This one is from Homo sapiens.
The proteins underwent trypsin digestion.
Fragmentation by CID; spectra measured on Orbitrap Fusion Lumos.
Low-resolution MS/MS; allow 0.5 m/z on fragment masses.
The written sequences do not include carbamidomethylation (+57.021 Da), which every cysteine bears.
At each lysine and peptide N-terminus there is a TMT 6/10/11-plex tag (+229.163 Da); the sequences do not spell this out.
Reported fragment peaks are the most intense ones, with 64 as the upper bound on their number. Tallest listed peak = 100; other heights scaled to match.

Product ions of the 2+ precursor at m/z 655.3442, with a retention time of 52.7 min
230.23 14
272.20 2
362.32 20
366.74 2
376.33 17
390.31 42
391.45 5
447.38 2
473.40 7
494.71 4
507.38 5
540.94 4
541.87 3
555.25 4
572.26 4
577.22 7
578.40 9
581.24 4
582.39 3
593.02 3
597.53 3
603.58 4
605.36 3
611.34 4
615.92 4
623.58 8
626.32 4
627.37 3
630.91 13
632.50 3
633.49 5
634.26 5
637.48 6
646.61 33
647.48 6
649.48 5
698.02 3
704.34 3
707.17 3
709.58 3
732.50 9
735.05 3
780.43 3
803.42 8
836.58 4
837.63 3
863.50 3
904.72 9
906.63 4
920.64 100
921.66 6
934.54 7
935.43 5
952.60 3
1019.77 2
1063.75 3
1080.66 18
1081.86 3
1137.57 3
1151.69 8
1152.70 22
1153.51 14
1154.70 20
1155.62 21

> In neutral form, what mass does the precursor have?
1308.674 Da; that is (m/z − 1.00728) times 2.

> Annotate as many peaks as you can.
376.33 [y1]; 507.38 [y2]; 578.40 [y3]; 709.58 [y4]; 920.64 [y6]; 390.31 [b1]; 732.50 [b4]; 803.42 [b5]; 934.54 [b6]; 362.32 [a1]; 646.61 [precursor-H2O++]; 391.45 [b1 iso1]; 921.66 [y6 iso1]; 935.43 [b6 iso1]

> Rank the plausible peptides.
CPNMAMK 0.90

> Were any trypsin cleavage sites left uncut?
None present.

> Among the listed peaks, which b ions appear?
b1, b4, b5 and b6.

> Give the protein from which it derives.
DNA (cytosine-5)-methyltransferase 1 (DNMT1, P26358), residues 691 to 697.